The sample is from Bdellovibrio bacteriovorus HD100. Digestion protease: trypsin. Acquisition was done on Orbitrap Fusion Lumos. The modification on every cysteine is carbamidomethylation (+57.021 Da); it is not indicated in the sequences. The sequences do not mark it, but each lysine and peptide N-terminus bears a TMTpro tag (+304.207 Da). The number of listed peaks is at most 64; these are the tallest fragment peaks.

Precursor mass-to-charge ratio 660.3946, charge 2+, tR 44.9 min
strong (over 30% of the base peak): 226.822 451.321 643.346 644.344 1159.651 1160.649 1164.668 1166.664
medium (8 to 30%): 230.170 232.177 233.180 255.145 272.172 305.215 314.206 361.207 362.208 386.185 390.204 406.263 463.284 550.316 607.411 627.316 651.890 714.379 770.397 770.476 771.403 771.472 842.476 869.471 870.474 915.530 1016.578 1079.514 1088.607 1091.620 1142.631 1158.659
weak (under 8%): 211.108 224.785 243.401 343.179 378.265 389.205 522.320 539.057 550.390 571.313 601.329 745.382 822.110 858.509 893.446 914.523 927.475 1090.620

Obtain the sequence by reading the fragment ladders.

The 2+ precursor ion, m/z 660.3946, has neutral mass 1318.775 Da.

y series, read from the C-terminus, beginning at water plus a proton (19.018):
y1 451.321: +432.303 = K(+304.21)
y2 550.390: +99.069 = V
y3 607.411: +57.021 = G
y4 770.476: +163.065 = Y
y6 914.523: +144.047 = a gap consistent with G + S
From: last y ion; to: whole peptide (MH+); difference: 405.26 = T with the terminal +304.21

b series, N-terminal end first, starting from the mass of a proton (1.007):
b1 406.263: +405.256 = T with the terminal +304.21
b2 463.284: +57.021 = G
b3 550.316: +87.032 = S
b5 770.397: +220.081 = a gap consistent with G + Y
b6 869.471: +99.074 = V
From: last b ion; to: whole peptide (MH+ - H2O); difference: 432.30 = K(+304.21)

The peptide assignment is TGSYGVK, for which the calculated mass is 1318.774 Da.

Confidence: almost certain
Peak labels:
305.22  intact tag
378.27  a1
406.26  b1
451.32  y1
463.28  b2
522.32  a3
550.32  b3
550.39  y2
607.41  y3
770.40  b5
770.48  y4
869.47  b6
914.52  y6